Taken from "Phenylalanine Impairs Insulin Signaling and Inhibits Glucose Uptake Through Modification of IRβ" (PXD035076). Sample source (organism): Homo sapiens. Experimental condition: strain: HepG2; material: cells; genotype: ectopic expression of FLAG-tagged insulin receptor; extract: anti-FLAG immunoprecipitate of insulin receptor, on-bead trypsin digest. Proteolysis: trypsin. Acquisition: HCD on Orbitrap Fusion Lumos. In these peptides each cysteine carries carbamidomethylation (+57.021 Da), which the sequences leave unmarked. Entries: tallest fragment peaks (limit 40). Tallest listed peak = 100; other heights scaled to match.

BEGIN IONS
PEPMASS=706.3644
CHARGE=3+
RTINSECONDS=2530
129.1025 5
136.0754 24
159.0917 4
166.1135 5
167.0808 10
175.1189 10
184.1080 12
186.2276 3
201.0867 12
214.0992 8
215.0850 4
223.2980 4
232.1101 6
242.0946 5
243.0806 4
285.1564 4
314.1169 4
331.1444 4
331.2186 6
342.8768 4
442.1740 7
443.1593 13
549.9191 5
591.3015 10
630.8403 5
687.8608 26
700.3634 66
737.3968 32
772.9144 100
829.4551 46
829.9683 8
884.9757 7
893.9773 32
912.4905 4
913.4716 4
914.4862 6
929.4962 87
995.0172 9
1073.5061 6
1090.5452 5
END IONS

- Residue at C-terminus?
  It is arginine (R).

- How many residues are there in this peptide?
  The peptide is 19 residues long.

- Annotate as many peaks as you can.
  175.12 is y1 +R; 331.22 is y2 +R; 166.11 is y2++; 591.30 is y4 +ME; 630.84 is y11++; 687.86 is y12++ +N; 737.40 is y13++ +V; 772.91 is y14++ +A; 829.46 is y15++ +I; 893.98 is y16++ +E; 929.50 is y17++ +A; 995.02 is y18++ +M; 331.14 is b3 +QMA; 884.98 is y16-H2O++; 242.09 is b2-H2O; 243.08 is b2-NH3; 314.12 is b3-NH3; 442.17 is b4-H2O; 443.16 is b4-NH3; 232.11 is a2; 700.36 is precursor-H2O+++; 201.09 is AE internal; 285.16 is AVN internal

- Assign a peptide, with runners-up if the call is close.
  #1 QMAEIAVNAVLTVADMERR | 99%

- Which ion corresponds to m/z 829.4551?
  That's y15++ at m/z 829.4551, in other words the last 15 residues (IAVNAVLTVADMERR), charge 2+.

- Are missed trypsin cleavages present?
  Missed cleavage count: 1; located after R18.